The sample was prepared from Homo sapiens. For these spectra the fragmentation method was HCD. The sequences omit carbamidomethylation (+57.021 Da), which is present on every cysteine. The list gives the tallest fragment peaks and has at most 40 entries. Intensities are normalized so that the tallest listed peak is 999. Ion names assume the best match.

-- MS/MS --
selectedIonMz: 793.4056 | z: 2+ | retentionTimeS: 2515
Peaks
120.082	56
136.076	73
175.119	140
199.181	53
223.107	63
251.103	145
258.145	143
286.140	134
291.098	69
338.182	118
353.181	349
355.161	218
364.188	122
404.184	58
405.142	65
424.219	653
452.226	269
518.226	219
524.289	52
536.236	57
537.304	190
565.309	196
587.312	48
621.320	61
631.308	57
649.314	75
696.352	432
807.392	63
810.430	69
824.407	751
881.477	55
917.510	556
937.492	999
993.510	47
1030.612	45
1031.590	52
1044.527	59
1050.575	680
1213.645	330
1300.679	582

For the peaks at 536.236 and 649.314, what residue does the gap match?
Subtraction gives 113.078, which matches the residue mass of leucine or isoleucine (L/I) (113.084).

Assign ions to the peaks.
175.119	y1
338.182	y2
452.226	y3
565.309	y4
696.352	y5
824.407	y6
937.492	y7
1050.575	y8
1213.645	y9
1300.679	y10
286.140	b3
536.236	b5
649.314	b6
807.392	y6-17
355.161	b4-18
518.226	b5-18
631.308	b6-18
258.145	a3
621.320	a6
223.107	SY-28 internal
251.103	SY internal
364.188	ISY internal
136.076	Y immonium

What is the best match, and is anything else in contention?
DGISYLLQMLNYR
Confidence: almost certain

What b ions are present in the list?
b3, b5 and b6.

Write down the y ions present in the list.
y1, y2, y3, y4, y5, y6, y7, y8, y9 and y10.